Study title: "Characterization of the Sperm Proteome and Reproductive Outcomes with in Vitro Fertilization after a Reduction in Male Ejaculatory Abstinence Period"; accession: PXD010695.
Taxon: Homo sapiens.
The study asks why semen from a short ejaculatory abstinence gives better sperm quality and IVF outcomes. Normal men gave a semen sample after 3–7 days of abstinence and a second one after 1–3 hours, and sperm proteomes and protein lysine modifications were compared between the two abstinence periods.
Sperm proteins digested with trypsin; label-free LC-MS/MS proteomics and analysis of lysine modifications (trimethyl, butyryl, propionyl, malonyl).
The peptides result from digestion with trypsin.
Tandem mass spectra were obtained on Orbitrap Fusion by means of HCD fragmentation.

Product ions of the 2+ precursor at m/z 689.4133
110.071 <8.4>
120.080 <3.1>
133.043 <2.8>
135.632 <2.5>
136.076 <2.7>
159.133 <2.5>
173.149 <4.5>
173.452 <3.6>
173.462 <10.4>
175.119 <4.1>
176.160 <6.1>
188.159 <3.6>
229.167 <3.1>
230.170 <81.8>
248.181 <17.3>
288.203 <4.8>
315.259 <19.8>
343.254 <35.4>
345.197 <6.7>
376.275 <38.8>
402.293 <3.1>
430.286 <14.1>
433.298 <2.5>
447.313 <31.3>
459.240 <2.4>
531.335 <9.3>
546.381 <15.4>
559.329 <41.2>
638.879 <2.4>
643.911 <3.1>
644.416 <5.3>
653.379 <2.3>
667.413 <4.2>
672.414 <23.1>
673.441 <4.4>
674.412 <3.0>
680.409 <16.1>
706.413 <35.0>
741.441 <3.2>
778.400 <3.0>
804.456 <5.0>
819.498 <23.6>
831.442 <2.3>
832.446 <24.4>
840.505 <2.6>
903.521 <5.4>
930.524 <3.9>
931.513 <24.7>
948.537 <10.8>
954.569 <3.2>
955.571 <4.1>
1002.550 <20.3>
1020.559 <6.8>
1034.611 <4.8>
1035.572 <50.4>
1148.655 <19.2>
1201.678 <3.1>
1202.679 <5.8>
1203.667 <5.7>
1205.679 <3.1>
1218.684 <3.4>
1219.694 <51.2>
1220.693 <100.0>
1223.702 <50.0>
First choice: [TMT6plex]-LSEIC[Carbamidomethyl]VAK[TMT6plex]
Estimated probability: 0.99
Elemental formula: C55[13C]8H110N12[15N]2O17S | Error: +1.3 ppm | Explained intensity: 59% | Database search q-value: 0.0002 | From protein: E3 ubiquitin-protein ligase listerin (LTN1, O94822) | Position in protein: 494-501 | Neutral mass: 1376.812 Da | Residues whose order the peaks leave open: none
Assignments: 376.275 [y(1)] | 447.313 [y(2)] | 546.381 [y(3)] | 706.413 [y(4)] | 819.498 [y(5)] | 948.537 [y(6)] | 1035.572 [y(7)] | 343.254 [b(1)] | 430.286 [b(2)] | 559.329 [b(3)] | 672.414 [b(4)] | 832.446 [b(5)] | 931.513 [b(6)] | 1002.550 [b(7)] | 345.197 [y(4)-NH3 2+] | 930.524 [y(6)-H2O] | 315.259 [a(1)] | 402.293 [a(2)] | 531.335 [a(3)] | 644.416 [a(4)] | 903.521 [a(6)] | 680.409 [parent-H2O 2+] | 133.043 [C(cam) immonium] | 230.170 [tag ion]